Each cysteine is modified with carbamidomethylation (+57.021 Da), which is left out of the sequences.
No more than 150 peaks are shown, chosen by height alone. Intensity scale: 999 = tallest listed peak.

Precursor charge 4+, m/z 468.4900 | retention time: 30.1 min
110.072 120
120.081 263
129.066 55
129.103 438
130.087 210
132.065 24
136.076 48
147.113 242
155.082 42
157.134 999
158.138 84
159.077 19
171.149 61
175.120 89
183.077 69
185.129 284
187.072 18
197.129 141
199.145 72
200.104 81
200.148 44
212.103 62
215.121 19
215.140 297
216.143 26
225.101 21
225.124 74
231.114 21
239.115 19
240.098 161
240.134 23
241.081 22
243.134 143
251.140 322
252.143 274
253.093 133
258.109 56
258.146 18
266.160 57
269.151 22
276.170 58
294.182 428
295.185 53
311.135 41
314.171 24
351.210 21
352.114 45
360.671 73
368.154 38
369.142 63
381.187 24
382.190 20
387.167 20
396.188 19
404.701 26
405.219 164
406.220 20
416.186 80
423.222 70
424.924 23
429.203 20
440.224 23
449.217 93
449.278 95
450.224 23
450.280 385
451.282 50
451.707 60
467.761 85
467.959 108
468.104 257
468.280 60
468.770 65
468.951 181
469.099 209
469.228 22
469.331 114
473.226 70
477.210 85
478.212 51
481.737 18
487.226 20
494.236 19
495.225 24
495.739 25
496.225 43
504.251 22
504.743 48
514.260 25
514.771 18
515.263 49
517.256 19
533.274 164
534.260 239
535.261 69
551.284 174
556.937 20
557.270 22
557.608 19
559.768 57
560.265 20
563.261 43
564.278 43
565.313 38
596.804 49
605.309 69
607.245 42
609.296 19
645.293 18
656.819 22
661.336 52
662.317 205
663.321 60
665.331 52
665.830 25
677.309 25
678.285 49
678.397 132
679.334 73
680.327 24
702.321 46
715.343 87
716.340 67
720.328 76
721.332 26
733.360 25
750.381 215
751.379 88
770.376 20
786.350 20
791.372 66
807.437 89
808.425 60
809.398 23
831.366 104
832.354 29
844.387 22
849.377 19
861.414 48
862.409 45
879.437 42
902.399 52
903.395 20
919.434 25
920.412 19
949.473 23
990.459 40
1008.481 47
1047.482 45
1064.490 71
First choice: ALELDHKN(+0.98)AQAQQEFK
ID confidence: 55%
Next best: ALELDHKNAQ(+0.98)AQQEFK (prob. 45%)
The doubt is over which residue is modified.
Measured neutral mass: 1869.931 Da
Fragment assignments for the leading candidate: 147.11 (y1), 294.18 (y2), 423.22 (y3), 551.28 (y4), 750.38 (y6), 949.47 (y8), 1064.49 (y9), 665.33 (y11^2), 185.13 (b2), 314.17 (b3), 679.33 (b6), 807.44 (b7), 596.80 (b11^2), 129.10 (y1-H2O), 130.09 (y1-NH3), 276.17 (y2-H2O), 405.22 (y3-H2O), 533.27 (y4-H2O), 534.26 (y4-NH3), 662.32 (y5-NH3), 733.36 (y6-NH3), 861.41 (y7-NH3), 1047.48 (y9-NH3), 656.82 (y11-NH3^2), 770.38 (y13-H2O^2), 661.34 (b6-H2O), 157.13 (a2), 159.08 (internal N(+0.98)A-CO), 187.07 (internal N(+0.98)A), 200.10 (internal AQ), 215.14 (internal LE-CO), 225.10 (internal DH-CO), 225.12 (internal LE-H2O), 240.10 (internal QE-H2O), 243.13 (internal LE), 253.09 (internal DH), 258.11 (internal QE), 266.16 (internal HK), 381.19 (internal DHK), 110.07 (imm(H)), 120.08 (imm(F)), 158.14 (a2 isotope), 216.14 (internal LE-CO isotope), 295.19 (y2 isotope), 406.22 (y3-H2O isotope), 535.26 (y4-NH3 isotope), 663.32 (y5-NH3 isotope), 665.83 (y11^2 isotope), 751.38 (y6 isotope), 862.41 (y7-NH3 isotope)

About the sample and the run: The sample comes from Homo sapiens. Cleaved with trypsin. Fragmentation by HCD.